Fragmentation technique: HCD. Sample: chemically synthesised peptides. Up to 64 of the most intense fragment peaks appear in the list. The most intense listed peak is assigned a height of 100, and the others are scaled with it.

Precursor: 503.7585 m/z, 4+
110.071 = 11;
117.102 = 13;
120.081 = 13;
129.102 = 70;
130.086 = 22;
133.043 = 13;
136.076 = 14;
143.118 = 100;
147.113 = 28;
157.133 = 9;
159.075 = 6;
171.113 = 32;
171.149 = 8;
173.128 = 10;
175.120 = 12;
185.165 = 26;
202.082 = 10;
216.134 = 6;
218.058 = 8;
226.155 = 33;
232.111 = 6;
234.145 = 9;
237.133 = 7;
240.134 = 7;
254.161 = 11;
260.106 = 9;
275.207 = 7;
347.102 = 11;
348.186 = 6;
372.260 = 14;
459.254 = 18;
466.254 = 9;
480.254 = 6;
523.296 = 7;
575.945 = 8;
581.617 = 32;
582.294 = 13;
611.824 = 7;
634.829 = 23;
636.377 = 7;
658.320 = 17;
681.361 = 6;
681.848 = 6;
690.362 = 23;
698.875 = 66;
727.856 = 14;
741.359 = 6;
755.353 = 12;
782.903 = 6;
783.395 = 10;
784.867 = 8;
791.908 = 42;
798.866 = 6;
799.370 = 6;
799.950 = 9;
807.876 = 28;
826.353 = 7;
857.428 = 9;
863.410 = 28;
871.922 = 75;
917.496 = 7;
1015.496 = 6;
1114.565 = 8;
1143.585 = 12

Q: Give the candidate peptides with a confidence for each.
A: {"AVVC[+57.0215]GEPRPEVRWQNSK": "almost certain"}

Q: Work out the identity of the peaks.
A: {"y1-H2O": 129.10, "y1-NH3": 130.09, "imm(C(cam))": 133.04, "a2": 143.12, "y1": 147.11, "b2": 171.11, "int(NS)": 202.08, "y2-H2O": 216.13, "int(C[+57.0215]G)": 218.06, "int(VC[+57.0215]-CO)": 232.11, "y2": 234.15, "int(PR)": 254.16, "int(VC[+57.0215])": 260.11, "int(C[+57.0215]GE)": 347.10, "y3": 348.19, "y7++": 459.25, "y11+++": 466.25, "int(EPRP)": 480.25, "y14+++": 581.62, "y11-NH3++": 690.36, "y11++": 698.88, "y13-H2O++": 782.90, "y13-NH3++": 783.40, "y13++": 791.91, "y14-NH3++": 863.41, "y14++": 871.92, "y7": 917.50, "y9": 1143.59}

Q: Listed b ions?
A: b2.

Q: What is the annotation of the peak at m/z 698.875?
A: m/z 698.875 is due to y11++, that is, the last 11 residues (PRPEVRWQNSK), charge 2+.

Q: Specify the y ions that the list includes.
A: y1, y2, y3, y7, y9, y11, y13 and y14.